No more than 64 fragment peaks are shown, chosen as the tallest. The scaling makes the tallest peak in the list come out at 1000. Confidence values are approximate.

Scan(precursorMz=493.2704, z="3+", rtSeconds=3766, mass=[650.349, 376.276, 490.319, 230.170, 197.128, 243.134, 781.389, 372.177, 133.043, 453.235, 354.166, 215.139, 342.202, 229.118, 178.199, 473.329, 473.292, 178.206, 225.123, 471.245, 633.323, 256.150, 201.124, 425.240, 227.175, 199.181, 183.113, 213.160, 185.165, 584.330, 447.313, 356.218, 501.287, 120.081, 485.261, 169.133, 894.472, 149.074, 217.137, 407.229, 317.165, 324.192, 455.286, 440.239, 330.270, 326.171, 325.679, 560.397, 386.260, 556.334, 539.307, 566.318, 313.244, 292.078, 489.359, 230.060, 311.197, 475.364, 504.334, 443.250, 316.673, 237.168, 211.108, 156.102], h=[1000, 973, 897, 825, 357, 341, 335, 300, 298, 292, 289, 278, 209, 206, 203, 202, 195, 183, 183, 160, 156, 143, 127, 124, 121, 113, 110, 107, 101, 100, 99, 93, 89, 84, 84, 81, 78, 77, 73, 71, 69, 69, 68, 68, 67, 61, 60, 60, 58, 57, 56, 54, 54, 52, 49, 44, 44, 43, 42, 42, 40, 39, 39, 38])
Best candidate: ELEVLLMC(cam)NK(tmt), almost certain
Mods: carbamidomethylation on C8 and a TMT 6/10/11-plex tag on K10 | Molecular formula: C61[13C]4H113N14[15N]O19S2 | Precursor error: +0.7 ppm | Matched intensity: 74% | Measured neutral mass: 1476.789 Da | Stretches of unproven order: E1-L2
Identified fragments: 376.276 y1, 490.319 y2, 650.349 y3, 325.679 y3++, 781.389 y4, 894.472 y5, 243.134 b2, 372.177 b3, 471.245 b4, 584.330 b5, 473.292 y2-NH3, 633.323 y3-NH3, 317.165 y3-NH3++, 225.123 b2-H2O, 354.166 b3-H2O, 453.235 b4-H2O, 566.318 b5-H2O, 215.139 a2, 443.250 a4, 556.334 a5, 185.165 internal VL-CO, 199.181 internal LL-CO, 201.124 internal EV-CO, 211.108 internal EV-H2O, 213.160 internal VL, 227.175 internal LL, 229.118 internal EV, 292.078 internal MC(cam), 324.192 internal LEV-H2O, 342.202 internal LEV, 455.286 internal LEVL, 133.043 imm. C(cam), 230.170 tag ion

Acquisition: The specimen is from Mus musculus. Recorded for this sample: run type: fraction series; material: liver; genotype: Hlcs floxed; time: 24 h fasted; tmt mix: eGFP-injected control and iCre-injected Hlcs liver knockout; fraction: 13. Digestion: trypsin. Precursors were fragmented using HCD; instrument: Orbitrap Fusion Lumos.